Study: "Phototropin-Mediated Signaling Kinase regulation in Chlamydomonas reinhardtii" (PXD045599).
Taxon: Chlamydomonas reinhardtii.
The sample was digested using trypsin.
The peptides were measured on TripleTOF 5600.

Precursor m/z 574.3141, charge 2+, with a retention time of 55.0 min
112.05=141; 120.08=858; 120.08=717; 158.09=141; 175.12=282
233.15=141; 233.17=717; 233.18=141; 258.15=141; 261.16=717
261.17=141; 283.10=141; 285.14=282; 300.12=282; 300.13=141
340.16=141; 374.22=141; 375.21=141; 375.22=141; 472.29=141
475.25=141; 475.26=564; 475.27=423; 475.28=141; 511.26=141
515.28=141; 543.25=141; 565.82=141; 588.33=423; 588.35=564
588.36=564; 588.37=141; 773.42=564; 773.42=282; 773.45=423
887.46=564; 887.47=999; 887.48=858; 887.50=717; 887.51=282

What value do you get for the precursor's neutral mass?
The value is 1146.614 Da, the product of (m/z − 1.00728) and 2.

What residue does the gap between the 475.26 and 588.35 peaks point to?
Gap: 113.09 | Match: leucine or isoleucine (L/I) | Residue mass: 113.08

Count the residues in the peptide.
It has 11 residues.

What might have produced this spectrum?
FLNGQITAAGR
Match probability: 0.99

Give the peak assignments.
175.12  y1
374.22  y4
475.26  y5
588.35  y6
773.42  y8
887.47  y9
261.16  b2
375.21  b3
158.09  y1-NH3
543.25  b5-NH3
233.17  a2
120.08  imm(F)